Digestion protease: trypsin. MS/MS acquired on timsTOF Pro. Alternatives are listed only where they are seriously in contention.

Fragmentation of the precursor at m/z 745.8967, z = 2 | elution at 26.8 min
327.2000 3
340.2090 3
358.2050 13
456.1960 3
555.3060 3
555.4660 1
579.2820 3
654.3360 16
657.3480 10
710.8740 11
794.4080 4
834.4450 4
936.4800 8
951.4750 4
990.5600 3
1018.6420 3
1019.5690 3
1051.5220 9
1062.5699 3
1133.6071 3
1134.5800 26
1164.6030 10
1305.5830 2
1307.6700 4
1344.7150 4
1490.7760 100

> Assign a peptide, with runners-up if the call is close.
ALAAIDAAHALDPNK - 0.99

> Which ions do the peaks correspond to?
1490.7760 precursor+
358.2050 y3+
1164.6030 y11+
657.3480 y6+
1051.5220 y10+
936.4800 y9+
1344.7150 b14+
794.4080 y7+
834.4450 b9+
1133.6071 b12+
555.3060 b6+
327.2000 b4+

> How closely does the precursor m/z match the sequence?
Taking 745.9017 as the calculated m/z, the error equals -6.7 ppm.

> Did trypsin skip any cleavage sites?
None present.

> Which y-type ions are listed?
y3, y6, y7, y9, y10 and y11.

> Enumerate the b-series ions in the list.
b4, b6, b9, b12 and b14.